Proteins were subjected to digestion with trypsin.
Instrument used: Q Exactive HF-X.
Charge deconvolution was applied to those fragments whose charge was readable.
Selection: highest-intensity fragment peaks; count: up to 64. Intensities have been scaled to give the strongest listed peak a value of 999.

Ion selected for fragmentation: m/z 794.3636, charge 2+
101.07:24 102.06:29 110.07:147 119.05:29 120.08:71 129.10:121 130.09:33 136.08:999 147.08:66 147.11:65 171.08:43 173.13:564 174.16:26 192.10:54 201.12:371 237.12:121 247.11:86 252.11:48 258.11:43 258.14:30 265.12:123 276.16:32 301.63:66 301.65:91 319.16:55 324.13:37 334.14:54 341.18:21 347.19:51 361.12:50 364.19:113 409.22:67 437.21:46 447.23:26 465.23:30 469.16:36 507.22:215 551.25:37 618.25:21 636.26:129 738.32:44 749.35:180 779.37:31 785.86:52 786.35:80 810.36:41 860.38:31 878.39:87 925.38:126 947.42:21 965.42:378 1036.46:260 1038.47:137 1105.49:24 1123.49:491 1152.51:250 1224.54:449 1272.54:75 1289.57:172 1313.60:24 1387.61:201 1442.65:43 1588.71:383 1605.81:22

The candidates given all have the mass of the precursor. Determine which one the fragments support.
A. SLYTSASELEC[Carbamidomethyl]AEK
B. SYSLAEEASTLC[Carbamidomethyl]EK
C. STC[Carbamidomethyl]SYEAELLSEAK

SLYTSASELEC[Carbamidomethyl]AEK, labeled A. Matching b and y ions: 15 for A, 2 for B and 2 for C.

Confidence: very strong, 99%
Identified fragments: 102.06: imm. E; 129.10: y1-H2O; 130.09: y1-NH3; 136.08: imm. Y; 147.11: y1; 173.13: a2; 201.12: b2; 237.12: int(YT-CO); 247.11: int(YT-H2O); 258.14: y2-H2O; 265.12: int(YT); 276.16: y2; 347.19: y3; 361.12: int(EC[Carbamidomethyl]A); 364.19: b3; 447.23: b4-H2O; 465.23: b4; 507.22: y4; 618.25: y5-H2O; 636.26: y5; 749.35: y6; 860.38: y7-H2O; 878.39: y7; 947.42: y8-H2O; 965.42: y8; 1036.46: y9; 1105.49: y10-H2O; 1123.49: y10; 1224.54: y11; 1387.61: y12